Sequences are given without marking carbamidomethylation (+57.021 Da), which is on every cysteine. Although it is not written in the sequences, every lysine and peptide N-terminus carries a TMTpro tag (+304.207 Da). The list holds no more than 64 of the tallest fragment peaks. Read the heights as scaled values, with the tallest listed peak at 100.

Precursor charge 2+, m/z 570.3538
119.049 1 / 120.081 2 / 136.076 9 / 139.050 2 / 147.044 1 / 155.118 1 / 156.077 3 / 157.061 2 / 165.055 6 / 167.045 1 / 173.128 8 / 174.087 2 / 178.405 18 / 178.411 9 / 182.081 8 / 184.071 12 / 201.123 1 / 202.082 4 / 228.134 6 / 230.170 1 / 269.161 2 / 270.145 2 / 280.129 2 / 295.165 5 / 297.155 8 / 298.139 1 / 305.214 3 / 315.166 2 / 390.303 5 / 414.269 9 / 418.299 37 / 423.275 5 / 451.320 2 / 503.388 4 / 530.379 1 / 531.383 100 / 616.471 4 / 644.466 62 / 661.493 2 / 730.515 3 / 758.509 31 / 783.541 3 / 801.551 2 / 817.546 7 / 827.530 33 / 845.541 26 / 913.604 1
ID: LIINSLY (confidence 0.98)
Modifications: only the fixed ones | Elemental formula: C48[13C]7H91N9[15N]2O14 | Calculated mass: 1138.6923 Da | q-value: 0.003 | Specificity: one end was not made by the enzyme | Order not shown by the fragments: none
Fragment ions: y1 = 182.081, y2 = 295.165, b1 = 418.299, b2 = 531.383, b3 = 644.466, b4 = 758.509, b5 = 845.541, b5-H2O = 827.530, a1 = 390.303, a2 = 503.388, a3 = 616.471, a4 = 730.515, a5 = 817.546, internal-SL-CO = 173.128, internal-NS-CO = 174.087, internal-NS-H2O = 184.071, internal-SL = 201.123, internal-NS = 202.082, internal-IN = 228.134, internal-INS-H2O = 297.155, internal-INS = 315.166, imm(Y) = 136.076, whole tag = 305.214

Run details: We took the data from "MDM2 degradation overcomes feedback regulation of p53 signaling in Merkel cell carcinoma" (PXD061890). Species of origin: Homo sapiens. Proteins were cut into peptides with trypsin. Setup: Orbitrap Fusion Lumos, HCD.